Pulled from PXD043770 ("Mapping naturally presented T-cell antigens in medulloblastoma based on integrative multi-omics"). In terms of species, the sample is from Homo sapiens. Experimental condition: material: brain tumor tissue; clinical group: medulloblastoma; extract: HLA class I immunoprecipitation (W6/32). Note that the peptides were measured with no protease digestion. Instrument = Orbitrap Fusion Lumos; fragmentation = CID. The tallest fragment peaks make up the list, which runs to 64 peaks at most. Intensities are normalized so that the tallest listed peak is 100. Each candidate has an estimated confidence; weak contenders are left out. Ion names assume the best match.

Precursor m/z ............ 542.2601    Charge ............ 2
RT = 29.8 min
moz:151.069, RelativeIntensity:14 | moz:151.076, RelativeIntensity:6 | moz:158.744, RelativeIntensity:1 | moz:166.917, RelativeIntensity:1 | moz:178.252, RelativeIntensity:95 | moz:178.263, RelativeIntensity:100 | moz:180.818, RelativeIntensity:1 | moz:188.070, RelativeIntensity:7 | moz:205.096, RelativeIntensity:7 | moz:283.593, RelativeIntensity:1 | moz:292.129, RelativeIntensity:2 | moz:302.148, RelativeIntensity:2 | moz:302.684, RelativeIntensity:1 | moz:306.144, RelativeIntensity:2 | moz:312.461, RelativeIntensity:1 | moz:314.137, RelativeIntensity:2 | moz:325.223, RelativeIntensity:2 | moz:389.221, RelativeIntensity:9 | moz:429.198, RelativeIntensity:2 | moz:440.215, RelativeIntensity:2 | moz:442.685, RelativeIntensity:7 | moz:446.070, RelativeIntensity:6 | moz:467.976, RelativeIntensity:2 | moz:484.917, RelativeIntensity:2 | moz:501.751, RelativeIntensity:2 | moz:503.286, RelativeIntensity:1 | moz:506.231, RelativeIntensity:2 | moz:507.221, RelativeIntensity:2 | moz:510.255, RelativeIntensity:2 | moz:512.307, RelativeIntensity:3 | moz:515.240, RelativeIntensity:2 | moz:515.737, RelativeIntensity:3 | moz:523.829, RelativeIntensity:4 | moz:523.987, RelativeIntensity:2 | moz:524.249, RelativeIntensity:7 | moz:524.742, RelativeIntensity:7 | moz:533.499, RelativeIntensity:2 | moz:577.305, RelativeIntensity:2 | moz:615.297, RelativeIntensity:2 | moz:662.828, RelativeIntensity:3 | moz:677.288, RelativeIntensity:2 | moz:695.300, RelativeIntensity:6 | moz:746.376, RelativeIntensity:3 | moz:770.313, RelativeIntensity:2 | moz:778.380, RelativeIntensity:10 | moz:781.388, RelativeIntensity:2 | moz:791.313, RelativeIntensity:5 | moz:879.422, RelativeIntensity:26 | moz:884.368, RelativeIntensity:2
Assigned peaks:
205.096,y1 +W
306.144,y2 +T
507.221,y4 +SN
695.300,y6 +ST
389.221,b3 +KLM[+15.9949]
577.305,b5 +ST
778.380,b7 +SN
879.422,b8 +T
440.215,b8^2+
677.288,y6-H2O
325.223,b3-CH4SO
Potential peptides:
#1 KLM[+15.9949]STSNTW 0.99
Modifications: oxidation on M3 | Calculated monoisotopic mass: 1082.5066 Da | Precursor mass error: -0.9 ppm | Share of listed intensity explained: 18% | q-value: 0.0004 | Precursor neutral mass: 1082.506 Da